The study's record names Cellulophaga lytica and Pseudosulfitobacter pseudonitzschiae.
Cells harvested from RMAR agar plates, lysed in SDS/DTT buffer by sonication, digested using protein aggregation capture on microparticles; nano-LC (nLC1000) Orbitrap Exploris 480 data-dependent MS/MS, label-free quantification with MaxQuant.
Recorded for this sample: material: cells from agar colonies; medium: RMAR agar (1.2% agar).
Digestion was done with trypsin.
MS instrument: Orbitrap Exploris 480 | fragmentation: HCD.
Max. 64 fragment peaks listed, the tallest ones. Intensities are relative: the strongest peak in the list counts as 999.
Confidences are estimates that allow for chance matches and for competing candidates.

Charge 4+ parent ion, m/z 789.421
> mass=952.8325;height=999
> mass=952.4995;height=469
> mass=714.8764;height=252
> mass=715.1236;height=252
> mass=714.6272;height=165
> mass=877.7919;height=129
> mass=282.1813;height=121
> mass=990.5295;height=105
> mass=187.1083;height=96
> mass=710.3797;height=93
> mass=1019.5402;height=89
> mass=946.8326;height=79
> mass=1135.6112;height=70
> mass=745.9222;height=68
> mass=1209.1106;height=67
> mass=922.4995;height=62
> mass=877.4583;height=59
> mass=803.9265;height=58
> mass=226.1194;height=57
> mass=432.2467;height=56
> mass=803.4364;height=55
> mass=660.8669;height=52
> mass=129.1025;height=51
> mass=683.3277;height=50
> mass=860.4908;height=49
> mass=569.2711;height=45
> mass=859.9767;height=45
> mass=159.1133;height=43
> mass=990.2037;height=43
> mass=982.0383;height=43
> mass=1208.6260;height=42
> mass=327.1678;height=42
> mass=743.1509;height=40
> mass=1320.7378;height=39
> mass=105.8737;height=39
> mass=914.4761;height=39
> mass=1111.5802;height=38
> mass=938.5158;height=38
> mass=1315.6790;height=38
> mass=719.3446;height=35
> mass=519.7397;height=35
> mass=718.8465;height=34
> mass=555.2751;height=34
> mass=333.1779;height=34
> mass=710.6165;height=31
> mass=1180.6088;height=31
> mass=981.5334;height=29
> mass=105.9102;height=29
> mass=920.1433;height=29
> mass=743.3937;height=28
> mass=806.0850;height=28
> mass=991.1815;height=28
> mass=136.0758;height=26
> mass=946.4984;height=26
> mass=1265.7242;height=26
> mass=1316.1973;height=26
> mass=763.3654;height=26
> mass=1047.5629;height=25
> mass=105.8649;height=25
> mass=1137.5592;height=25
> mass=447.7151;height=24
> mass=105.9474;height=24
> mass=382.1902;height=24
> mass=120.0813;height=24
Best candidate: VSIPQTIGHEMSGVIDVVGKNVTNFKAGEK (prob. 0.90)
PTMs: none
Calculated monoisotopic mass: 3153.6492 Da
Bond coverage: 11 of 29
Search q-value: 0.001
Protein: L-threonine 3-dehydrogenase (Celly_0408, F0RIB7)
Position in protein: 52-81
Organism: Cellulophaga lytica
Order taken from the database: V1-S2, T6-I7, G8-H9, E10-M11, S12-V14, V17-A27, G28-K30
Explained peaks:
120.0813 imm(F)
129.1025 y1-H2O
159.1133 a2
187.1083 b2
282.1813 b3-H2O
327.1678 int PQT
333.1779 y3
714.6272 y27++++
714.8764 y27++++ 13C
715.1236 y27++++ 13C2
745.9222 y14++
803.4364 y15++
806.0850 y23+++
859.9767 y16++
877.4583 y25+++
877.7919 y25+++ 13C
920.1433 y26+++
952.4995 y27+++
952.8325 y27+++ 13C
981.5334 y19++
982.0383 y19++ 13C
990.2037 y28+++
990.5295 y28+++ 13C
1111.5802 y21++
1208.6260 y23++
1315.6790 y25++